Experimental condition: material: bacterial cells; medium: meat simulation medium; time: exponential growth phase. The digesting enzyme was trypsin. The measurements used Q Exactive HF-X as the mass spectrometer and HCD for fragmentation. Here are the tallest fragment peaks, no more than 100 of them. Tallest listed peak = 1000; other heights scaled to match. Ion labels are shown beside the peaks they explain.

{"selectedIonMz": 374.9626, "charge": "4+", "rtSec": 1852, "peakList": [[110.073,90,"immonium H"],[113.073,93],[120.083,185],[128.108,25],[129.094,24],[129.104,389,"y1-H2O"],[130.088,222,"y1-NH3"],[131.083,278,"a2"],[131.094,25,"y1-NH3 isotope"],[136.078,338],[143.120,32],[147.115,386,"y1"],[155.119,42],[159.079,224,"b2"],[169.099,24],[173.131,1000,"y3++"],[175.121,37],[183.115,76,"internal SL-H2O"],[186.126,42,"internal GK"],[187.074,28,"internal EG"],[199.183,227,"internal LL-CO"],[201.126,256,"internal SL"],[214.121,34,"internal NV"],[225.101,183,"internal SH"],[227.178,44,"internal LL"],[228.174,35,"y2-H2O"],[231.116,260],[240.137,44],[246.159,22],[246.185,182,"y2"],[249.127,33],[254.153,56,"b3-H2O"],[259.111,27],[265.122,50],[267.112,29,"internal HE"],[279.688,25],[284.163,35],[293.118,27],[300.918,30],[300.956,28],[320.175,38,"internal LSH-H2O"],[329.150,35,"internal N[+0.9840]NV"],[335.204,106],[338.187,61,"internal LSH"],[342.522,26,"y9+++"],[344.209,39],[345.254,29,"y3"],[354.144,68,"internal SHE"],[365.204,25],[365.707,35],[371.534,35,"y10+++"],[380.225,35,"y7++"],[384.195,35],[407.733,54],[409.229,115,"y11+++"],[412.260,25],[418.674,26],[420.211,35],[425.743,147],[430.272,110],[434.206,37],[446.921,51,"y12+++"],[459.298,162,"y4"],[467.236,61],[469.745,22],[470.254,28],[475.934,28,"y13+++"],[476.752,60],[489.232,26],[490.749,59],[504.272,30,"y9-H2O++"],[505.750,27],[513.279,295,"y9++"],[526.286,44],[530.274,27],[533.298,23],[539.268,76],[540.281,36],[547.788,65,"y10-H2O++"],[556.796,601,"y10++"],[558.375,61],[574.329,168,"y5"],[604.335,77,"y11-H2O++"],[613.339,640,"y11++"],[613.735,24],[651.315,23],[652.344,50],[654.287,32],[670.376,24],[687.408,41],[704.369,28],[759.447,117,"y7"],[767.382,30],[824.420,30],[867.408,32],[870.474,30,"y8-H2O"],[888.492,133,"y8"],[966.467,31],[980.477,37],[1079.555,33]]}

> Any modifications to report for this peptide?
Yes, as follows: deamidation on N10.

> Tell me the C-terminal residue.
That is lysine (K).

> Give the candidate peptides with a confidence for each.
ASLLSHEGKN[+0.9840]NVVK, good, 95%

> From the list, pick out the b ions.
b2.

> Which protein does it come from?
Beta sliding clamp (dnaN, A0AAW8RG30, Carnobacterium divergens), residues 280 to 293 (other genes whose proteins hold it: 2).

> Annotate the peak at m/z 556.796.
The peak at m/z 556.796 comes from y10++, that is, the last 10 residues (SHEGKNNVVK), charge 2+.

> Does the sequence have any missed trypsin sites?
missed=1; after K9.